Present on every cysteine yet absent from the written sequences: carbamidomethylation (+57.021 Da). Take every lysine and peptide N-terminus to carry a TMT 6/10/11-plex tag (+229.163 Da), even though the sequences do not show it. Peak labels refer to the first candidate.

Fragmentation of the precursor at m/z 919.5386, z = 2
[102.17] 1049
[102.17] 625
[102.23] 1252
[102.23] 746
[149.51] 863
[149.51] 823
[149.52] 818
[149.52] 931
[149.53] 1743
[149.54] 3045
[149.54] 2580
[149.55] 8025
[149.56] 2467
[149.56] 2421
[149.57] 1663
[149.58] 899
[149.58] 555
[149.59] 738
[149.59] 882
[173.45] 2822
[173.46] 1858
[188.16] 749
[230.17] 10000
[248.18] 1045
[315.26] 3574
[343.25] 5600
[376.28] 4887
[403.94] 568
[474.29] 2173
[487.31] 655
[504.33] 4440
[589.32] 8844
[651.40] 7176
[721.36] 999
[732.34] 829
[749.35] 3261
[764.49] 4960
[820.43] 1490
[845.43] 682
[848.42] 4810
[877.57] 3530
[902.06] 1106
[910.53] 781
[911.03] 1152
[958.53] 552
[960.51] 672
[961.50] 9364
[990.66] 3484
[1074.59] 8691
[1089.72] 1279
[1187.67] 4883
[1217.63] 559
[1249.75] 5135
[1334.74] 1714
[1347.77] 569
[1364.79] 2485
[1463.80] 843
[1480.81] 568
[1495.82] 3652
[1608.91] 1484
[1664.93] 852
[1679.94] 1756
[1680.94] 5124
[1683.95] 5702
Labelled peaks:
m/z 230.17: intact tag
m/z 315.26: a1
m/z 343.25: b1
m/z 376.28: y1
m/z 474.29: b2
m/z 487.31: y2-NH3
m/z 504.33: y2
m/z 589.32: b3
m/z 651.40: y3
m/z 721.36: a4
m/z 749.35: b4
m/z 764.49: y4
m/z 820.43: a5
m/z 848.42: b5
m/z 877.57: y5
m/z 910.53: prec-H2O 2+
m/z 911.03: prec-NH3 2+
m/z 961.50: b6
m/z 990.66: y6
m/z 1074.59: b7
m/z 1089.72: y7
m/z 1187.67: b8
m/z 1249.75: y8
m/z 1334.74: b9
m/z 1364.79: y9
m/z 1495.82: y10
Proposed sequence: IMDCVLLLFQK
Est. probability: 0.99
Mods: only the fixed ones | Monoisotopic mass: 1837.0611 Da | Explained intensity: 64% | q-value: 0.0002 | Protein match: Dynein axonemal heavy chain 8 (DNAH8, Q96JB1) | Taxon: Homo sapiens | Measured neutral mass: 1837.063 Da | Residues whose order the peaks leave open: none

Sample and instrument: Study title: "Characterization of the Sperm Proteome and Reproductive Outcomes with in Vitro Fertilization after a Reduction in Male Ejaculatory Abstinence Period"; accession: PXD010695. Sampled organism(s): Homo sapiens. Sperm proteins digested with trypsin; label-free LC-MS/MS proteomics and analysis of lysine modifications (trimethyl, butyryl, propionyl, malonyl). Sample conditions: material: sperm from semen; clinical group: normal. Enzyme: trypsin. The instrument was Orbitrap Fusion, and the fragmentation method was HCD.